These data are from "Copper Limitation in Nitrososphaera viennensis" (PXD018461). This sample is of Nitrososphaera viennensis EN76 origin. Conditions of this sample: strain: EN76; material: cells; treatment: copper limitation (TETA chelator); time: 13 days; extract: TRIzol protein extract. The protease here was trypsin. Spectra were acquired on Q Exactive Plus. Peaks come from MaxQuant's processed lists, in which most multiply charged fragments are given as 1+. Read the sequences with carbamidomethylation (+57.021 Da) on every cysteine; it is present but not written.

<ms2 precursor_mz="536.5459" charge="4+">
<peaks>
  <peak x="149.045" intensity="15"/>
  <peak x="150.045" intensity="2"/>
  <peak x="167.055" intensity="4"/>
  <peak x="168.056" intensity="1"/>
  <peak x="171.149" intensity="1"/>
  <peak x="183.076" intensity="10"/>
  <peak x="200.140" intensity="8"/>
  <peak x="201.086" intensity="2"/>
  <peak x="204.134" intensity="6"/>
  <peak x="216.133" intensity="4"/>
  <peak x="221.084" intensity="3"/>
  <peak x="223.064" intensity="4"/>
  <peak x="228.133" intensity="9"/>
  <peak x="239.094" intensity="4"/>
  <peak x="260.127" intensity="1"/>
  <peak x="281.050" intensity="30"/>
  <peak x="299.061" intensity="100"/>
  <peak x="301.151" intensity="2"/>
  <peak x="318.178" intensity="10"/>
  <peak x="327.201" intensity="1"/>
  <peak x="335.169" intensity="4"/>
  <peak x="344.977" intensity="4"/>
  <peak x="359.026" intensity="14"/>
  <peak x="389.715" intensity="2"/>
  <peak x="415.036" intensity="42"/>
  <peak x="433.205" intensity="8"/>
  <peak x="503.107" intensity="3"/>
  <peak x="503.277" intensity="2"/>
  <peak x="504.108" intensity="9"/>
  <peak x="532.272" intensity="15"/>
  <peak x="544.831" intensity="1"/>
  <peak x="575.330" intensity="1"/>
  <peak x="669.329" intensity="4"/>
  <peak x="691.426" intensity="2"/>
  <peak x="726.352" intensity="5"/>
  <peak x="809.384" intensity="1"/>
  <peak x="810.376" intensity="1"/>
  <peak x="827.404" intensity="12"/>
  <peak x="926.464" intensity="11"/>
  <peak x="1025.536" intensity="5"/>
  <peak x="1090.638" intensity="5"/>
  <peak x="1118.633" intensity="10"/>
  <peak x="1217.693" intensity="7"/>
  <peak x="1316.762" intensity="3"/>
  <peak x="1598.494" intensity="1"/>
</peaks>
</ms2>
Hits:
  [+42.0106]-SASKKPHLNIVVTGHVDNGK (confidence 0.99)
Mods: acetylation on the N-terminus
Monoisotopic mass: 2142.1546 Da
Backbone bonds with an ion: 12 of 19
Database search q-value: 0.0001
Taxon: Nitrososphaera viennensis
Residues the ladder does not order: S1-A2, S3-H7, L8-N9, G19-K20
Peak identities: 183.076 b2-H2O, 201.086 b2, 204.134 y2, 260.127 a3, 301.151 y3-NH3, 318.178 y3, 327.201 internal-NIV, 335.169 y6 2+, 389.715 b7 2+, 433.205 y4, 503.277 b9 2+, 532.272 y5, 575.330 internal-PHLNI, 669.329 y6, 726.352 y7, 809.384 y8-H2O, 810.376 y8-NH3, 827.404 y8, 926.464 y9, 1025.536 y10, 1090.638 a10, 1118.633 b10, 1217.693 b11, 1316.762 b12